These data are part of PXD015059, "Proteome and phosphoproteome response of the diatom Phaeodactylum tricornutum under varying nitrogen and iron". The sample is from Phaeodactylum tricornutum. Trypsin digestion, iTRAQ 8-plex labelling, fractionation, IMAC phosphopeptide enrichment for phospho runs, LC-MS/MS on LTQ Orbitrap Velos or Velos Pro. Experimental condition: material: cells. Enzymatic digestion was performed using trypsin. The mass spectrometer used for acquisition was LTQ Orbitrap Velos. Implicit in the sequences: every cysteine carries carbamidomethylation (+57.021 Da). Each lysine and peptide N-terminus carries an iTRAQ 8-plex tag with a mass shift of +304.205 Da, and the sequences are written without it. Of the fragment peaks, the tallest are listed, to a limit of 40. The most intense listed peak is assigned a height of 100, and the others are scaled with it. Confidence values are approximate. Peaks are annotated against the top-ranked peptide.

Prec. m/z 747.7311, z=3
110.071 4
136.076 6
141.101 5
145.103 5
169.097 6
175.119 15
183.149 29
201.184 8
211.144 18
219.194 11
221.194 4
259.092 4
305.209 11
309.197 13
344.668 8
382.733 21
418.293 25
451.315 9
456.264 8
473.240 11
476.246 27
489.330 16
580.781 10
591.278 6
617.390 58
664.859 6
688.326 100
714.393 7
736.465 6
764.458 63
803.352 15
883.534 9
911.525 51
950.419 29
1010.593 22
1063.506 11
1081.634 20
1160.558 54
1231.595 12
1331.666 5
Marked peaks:
internal-AP-28: 141.101
internal-AP: 169.097
y(1): 175.119
internal-PL-28: 183.149
internal-PL: 211.144
y(6)^2: 344.668
b(1): 418.293
internal-PLFD: 473.240
y(4): 476.246
b(2): 489.330
y(10)^2: 580.781
y(5): 591.278
b(3): 617.390
y(6): 688.326
a(4): 736.465
b(4): 764.458
y(7): 803.352
a(5): 883.534
b(5): 911.525
y(8): 950.419
b(6): 1010.593
y(9): 1063.506
b(7): 1081.634
y(10): 1160.558
y(11): 1231.595
First choice: LAQFFVAPLFDPDATER (confidence 99%)
Formula: C98[13C]7H157N24[15N]O29
Monoisotopic mass: 2240.1784 Da
Precursor error: -3.1 ppm
Matched intensity: 84%
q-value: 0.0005
Precursor neutral mass: 2240.171 Da
Order taken from the database: A14-E16